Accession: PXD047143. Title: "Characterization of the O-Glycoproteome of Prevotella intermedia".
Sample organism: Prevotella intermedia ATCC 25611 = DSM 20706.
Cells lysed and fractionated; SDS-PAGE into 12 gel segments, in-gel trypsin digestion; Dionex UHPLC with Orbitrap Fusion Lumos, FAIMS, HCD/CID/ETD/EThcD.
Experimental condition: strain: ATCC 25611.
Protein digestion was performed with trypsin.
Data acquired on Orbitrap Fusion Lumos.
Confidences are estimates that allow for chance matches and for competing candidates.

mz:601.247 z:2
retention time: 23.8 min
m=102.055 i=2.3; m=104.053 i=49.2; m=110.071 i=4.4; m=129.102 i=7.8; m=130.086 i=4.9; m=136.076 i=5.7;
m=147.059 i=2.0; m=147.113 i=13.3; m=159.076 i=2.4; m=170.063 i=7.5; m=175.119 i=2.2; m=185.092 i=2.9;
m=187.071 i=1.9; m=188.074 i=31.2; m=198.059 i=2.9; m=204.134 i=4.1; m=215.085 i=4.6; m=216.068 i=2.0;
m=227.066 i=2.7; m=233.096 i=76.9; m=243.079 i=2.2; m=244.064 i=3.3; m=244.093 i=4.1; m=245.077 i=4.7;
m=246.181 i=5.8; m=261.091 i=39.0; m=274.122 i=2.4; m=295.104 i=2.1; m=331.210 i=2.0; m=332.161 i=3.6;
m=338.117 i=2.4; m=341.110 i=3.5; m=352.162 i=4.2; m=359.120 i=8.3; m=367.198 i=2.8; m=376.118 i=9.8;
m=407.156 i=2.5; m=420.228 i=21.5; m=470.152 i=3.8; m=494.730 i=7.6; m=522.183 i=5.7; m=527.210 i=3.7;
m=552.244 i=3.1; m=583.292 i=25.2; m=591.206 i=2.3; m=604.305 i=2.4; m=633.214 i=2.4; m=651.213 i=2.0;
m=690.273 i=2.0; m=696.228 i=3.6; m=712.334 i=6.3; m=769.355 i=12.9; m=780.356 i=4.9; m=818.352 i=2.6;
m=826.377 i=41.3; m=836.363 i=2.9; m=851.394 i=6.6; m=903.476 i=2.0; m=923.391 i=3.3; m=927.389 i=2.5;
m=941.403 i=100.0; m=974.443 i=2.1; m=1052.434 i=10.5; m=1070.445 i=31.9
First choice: MEDGGEYC(pam)VK
ID confidence: probable, 90%
Formula: C49H76N12O19S2
Share of listed intensity explained: 78%
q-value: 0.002
Precursor neutral mass: 1200.479 Da
Peak identities:
mz,ion
147.113,y_1+
246.181,y_2+
420.228,y_3+
583.292,y_4+
712.334,y_5+
769.355,y_6+
826.377,y_7+
941.403,y_8+
1070.445,y_9+
261.091,b_2+
376.118,b_3+
129.102,y_1-H2O+
130.086,y_1-NH3+
923.391,y_8-H2O+
1052.434,y_9-H2O+
527.210,y_9-NH3++
243.079,b_2-H2O+
233.096,a_2+
159.076,internal GE-CO
187.071,internal GE
227.066,internal ED-H2O
244.093,internal GGE
245.077,internal ED
274.122,internal C(pam)V
338.117,internal YC(pam)
359.120,internal EDGG
407.156,internal GGEY
102.055,imm(E)
104.053,imm(M)
136.076,imm(Y)